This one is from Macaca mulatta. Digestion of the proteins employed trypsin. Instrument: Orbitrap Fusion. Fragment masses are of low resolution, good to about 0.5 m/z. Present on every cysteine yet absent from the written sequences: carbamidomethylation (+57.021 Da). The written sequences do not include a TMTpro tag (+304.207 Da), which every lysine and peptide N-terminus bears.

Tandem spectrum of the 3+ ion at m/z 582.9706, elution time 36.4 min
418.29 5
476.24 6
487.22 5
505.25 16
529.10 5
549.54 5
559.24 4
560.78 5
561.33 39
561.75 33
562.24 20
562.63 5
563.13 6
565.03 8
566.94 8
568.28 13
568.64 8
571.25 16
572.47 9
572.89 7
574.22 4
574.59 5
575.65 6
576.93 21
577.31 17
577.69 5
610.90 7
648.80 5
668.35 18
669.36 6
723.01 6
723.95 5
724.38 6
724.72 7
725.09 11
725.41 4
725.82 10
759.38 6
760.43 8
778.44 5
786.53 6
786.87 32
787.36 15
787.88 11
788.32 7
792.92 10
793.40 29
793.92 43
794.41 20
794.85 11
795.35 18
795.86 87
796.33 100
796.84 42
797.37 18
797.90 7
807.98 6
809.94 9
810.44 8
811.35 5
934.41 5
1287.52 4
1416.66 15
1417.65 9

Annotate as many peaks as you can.
796.33: b4 | 786.87: b11^2+ | 576.93: precursor-18^3+ | 668.35: b3 | 505.25: b2 | 1416.66: b10 | 1417.65: b10 iso1 | 759.38: y6-18 | 669.36: b3 iso1 | 476.24: y8^2+ | 418.29: b1 | 934.41: y8-17 | 487.22: b2-18 | 1287.52: b9

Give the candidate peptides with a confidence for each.
ISYQSSSTEERR (confident, 99%)

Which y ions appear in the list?
y8.